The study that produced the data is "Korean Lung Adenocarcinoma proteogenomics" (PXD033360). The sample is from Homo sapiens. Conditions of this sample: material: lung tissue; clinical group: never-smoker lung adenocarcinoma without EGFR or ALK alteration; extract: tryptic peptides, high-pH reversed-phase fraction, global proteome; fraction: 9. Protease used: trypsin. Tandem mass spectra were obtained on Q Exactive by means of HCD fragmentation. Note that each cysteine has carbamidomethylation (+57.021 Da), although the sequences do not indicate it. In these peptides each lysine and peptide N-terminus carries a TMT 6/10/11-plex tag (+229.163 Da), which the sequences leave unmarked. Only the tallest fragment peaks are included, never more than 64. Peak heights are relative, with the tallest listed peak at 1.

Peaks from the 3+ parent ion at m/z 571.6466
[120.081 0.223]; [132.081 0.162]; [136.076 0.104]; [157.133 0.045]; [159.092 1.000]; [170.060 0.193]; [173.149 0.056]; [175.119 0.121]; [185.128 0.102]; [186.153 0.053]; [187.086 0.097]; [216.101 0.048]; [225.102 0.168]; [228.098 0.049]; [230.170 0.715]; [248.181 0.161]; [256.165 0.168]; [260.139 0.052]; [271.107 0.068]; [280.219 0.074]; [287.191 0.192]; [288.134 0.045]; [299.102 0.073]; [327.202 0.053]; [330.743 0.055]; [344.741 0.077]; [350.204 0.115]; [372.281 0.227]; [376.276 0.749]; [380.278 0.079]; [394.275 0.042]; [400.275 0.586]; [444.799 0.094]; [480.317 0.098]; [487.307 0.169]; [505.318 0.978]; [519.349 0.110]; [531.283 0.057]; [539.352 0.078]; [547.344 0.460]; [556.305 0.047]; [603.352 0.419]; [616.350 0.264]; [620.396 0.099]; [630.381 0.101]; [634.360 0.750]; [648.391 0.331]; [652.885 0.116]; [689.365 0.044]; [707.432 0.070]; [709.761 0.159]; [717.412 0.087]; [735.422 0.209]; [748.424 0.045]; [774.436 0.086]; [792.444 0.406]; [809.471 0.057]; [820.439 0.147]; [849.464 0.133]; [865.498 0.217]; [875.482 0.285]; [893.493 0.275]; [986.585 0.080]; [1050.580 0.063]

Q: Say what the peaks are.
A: 159.092 = Imm-W | 505.318 = y2 | 634.360 = y3 | 376.276 = y1 | 230.170 = tag ion | 400.275 = b2 | 547.344 = b3 | 792.444 = b6 | 648.391 = b4 | 875.482 = b7-H2O | 893.493 = b7 | 616.350 = y3-H2O | 372.281 = a2 | 120.081 = Imm-F | 865.498 = a7 | 735.422 = b5 | 287.191 = b1 | 487.307 = y2-H2O | 820.439 = y4 | 519.349 = a3 | 630.381 = b4-H2O | 620.396 = a4 | 717.412 = b5-H2O | 774.436 = b6-H2O | 707.432 = a5 | 260.139 = int TW-CO | 288.134 = int TW

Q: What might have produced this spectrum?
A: GIFTSGTWEEK
How sure: 99%

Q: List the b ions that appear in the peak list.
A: b1, b2, b3, b4, b5, b6 and b7.

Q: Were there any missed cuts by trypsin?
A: Zero.

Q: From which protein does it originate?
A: Rab3 GTPase-activating protein catalytic subunit (RAB3GAP1, Q15042), residues 51 to 61.